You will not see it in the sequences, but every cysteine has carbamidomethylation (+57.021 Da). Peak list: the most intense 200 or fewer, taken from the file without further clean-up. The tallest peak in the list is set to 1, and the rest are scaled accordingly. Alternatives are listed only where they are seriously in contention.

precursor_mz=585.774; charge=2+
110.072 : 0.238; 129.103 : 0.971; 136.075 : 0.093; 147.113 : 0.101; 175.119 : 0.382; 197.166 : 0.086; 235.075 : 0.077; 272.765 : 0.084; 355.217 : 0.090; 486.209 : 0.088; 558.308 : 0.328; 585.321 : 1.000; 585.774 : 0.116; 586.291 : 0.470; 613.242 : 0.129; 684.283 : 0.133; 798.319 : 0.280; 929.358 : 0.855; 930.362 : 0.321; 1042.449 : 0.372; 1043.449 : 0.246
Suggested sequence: KLMNAYCDR (confidence 0.99)
Modifications: only the fixed ones; Elemental formula: C48H79N15O15S2; Neutral mass: 1169.533 Da; Order not shown by the fragments: Y6-D8
Peak identities: 175.119 y1 | 613.242 y4 | 684.283 y5 | 798.319 y6 | 929.358 y7 | 1042.449 y8 | 558.308 b5 | 355.217 b3-H2O | 585.774 p++ | 136.075 imm. Y | 930.362 y7 isotope | 1043.449 y8 isotope

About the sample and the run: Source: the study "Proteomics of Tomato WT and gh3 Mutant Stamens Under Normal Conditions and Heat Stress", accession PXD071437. Taxon: Solanum lycopersicum. Digestion was done with trypsin. Instrument of acquisition: Q Exactive.